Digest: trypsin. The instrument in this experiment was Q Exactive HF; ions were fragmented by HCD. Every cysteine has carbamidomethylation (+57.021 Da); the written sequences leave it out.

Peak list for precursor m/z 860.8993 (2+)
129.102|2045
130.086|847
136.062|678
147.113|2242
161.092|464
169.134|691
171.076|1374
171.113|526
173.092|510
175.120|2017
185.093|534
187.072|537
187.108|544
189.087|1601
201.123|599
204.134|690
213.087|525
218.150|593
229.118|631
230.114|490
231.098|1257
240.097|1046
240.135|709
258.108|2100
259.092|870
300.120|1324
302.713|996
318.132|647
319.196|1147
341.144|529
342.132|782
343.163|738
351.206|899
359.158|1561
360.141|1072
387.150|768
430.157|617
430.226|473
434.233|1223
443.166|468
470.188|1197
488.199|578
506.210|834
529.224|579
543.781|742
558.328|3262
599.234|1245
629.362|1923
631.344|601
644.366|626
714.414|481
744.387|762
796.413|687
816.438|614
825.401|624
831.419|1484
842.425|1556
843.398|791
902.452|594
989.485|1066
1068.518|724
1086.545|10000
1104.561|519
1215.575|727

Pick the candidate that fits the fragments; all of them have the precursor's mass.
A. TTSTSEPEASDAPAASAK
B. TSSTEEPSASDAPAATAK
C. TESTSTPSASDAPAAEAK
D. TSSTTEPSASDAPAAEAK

B, sequence TSSTEEPSASDAPAATAK. b and y ion matches: 2 for A, 14 for B, 6 for C and 3 for D.

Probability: 99%
Labelled peaks:
129.102 → y1-H2O
130.086 → y1-NH3
147.113 → y1
161.092 → a2
171.076 → b2-H2O
173.092 → int(AT)
185.093 → int(PS)
187.072 → int(DA)
189.087 → b2
201.123 → y2-NH3
213.087 → int(TE-H2O)
218.150 → y2
231.098 → int(TE)
240.135 → int(APA)
258.108 → b3-H2O
259.092 → int(EE)
300.120 → int(STE-H2O)
318.132 → int(STE)
319.196 → y3
342.132 → int(TEE-H2O)
343.163 → int(PSAS)
359.158 → b4-H2O
360.141 → int(TEE)
488.199 → b5-H2O
506.210 → b5
529.224 → int(PSASDA)
543.781 → y12^2+
558.328 → y6
629.362 → y7
744.387 → y8
831.419 → y9
902.452 → y10
989.485 → y11
1068.518 → y12-H2O
1086.545 → y12
1215.575 → y13